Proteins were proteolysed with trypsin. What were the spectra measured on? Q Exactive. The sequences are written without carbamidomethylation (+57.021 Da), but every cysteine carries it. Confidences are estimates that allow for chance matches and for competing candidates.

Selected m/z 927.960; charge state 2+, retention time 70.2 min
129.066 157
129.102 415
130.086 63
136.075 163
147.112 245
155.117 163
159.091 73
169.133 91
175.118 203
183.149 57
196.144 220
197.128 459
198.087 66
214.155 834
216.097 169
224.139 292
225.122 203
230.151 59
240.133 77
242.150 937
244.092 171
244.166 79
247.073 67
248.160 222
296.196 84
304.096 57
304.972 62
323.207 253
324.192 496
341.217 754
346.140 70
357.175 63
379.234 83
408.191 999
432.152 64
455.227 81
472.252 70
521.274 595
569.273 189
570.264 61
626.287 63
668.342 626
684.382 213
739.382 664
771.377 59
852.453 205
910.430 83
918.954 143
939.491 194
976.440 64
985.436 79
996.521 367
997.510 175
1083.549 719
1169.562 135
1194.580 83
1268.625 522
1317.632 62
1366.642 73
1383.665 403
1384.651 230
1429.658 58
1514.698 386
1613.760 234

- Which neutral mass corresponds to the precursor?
  1853.905 Da; that is (m/z − 1.00728) times 2.

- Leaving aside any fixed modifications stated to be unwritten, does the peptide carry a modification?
  None.

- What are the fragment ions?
  y(1) +K (147.112), y(2) +T (248.160), y(3) +C (408.191), y(4) +I (521.274), y(5) +F (668.342), y(6) +A (739.382), y(7) +I (852.453), y(8) +S (939.491), y(9) +G (996.521), y(10) +S (1083.549), y(12) +GQ (1268.625), y(13) +D (1383.665), y(14) +M (1514.698), y(15) +V (1613.760), b(2) +QL (242.150), b(3) +V (341.217), b(4) +M (472.252), y(1)-H2O (129.102), y(1)-NH3 (130.086), y(2)-H2O (230.151), y(11)-NH3 (1194.580), y(13)-NH3 (1366.642), b(2)-H2O (224.139), b(2)-NH3 (225.122), b(3)-H2O (323.207), b(3)-NH3 (324.192), b(4)-NH3 (455.227), b(5)-H2O (569.273), b(5)-NH3 (570.264), b(6)-H2O (626.287), b(10)-H2O (985.436), b(12)-H2O (1169.562), a(2) (214.155), prec-H2O++ (918.954), int(QS-H2O) (198.087), int(QS) (216.097), int(MD) (247.073), int(MDG) (304.096), int(VMD) (346.140), int(MDGQ) (432.152)

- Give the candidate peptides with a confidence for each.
  1. QLVMDGQSGSIAFICTK (near certain, 99%)